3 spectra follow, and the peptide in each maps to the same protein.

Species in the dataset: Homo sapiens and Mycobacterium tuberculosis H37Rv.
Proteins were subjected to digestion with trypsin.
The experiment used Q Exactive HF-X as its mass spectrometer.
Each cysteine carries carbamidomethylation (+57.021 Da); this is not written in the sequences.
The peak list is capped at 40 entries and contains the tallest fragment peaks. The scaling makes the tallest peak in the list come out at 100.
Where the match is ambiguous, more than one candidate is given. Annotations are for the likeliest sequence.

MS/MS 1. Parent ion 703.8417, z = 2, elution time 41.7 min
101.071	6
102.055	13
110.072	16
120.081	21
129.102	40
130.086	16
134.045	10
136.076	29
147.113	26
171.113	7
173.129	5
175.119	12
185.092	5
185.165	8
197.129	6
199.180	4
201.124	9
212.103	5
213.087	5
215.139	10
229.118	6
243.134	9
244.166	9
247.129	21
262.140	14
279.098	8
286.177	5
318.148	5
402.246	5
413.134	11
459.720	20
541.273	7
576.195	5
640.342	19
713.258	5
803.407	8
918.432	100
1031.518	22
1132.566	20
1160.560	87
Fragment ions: 134.045 y(1)+, 247.129 y(2)+, 541.273 b(5)+, 640.342 b(6)+, 803.407 b(7)+, 918.432 b(8)+, 459.720 b(8)++, 1031.518 b(9)+, 1160.560 b(10)+, 229.118 y(2)-H2O+, 1132.566 a(10)+, 215.139 internal-IE-CO, 243.134 internal-IE, 279.098 internal-YD, 102.055 E immonium, 136.076 Y immonium
Rank 1: RPTGEVYDIEID
Confidence in the match: 99%

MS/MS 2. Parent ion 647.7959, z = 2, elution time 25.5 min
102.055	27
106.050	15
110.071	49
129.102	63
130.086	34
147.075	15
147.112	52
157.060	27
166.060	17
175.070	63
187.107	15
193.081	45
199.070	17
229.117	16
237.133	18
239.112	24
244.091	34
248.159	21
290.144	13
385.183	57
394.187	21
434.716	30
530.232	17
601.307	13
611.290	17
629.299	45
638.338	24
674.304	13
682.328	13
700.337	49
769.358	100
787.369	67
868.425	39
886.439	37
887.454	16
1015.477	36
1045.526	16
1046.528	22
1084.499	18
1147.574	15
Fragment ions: 106.050 y(1)+, 193.081 y(2)+, 239.112 b(2)+, 530.232 b(5)+, 629.299 b(6)+, 700.337 b(7)+, 787.369 b(8)+, 394.187 b(8)++, 886.439 b(9)+, 1015.477 b(10)+, 175.070 y(2)-H2O+, 611.290 b(6)-H2O+, 682.328 b(7)-H2O+, 769.358 b(8)-H2O+, 385.183 b(8)-H2O++, 868.425 b(9)-H2O+, 434.716 b(9)-H2O++, 1084.499 b(11)-H2O+, 601.307 a(6)+, 187.107 internal-SV, 229.117 internal-VE, 102.055 E immonium, 110.071 H immonium
Rank 1: HTFSGVASVESSS
Confidence in the match: 99%

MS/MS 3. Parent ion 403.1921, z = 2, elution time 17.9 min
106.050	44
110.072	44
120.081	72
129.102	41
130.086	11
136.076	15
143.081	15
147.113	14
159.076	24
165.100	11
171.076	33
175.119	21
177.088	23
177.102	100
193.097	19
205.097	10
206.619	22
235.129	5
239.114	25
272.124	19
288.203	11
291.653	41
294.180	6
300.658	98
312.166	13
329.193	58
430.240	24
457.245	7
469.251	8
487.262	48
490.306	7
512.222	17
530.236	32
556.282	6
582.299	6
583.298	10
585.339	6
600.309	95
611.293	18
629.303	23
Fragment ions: 106.050 y(1)+, 177.088 y(2)+, 239.114 b(2)+, 530.236 b(5)+, 629.303 b(6)+, 159.076 y(2)-H2O+, 512.222 b(5)-H2O+, 611.293 b(6)-H2O+, 110.072 H immonium, 120.081 F immonium
Rank 1: HTFSGVAS
Confidence in the match: 90%

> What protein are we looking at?
Alpha-2-HS-glycoprotein (AHSG, P12763, Bos taurus).

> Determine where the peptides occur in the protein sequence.
RPTGEVYDIEID (72-83), HTFSGVAS (313-320), HTFSGVASVESSS (313-325).

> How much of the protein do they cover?
25 out of 359 residues (7%).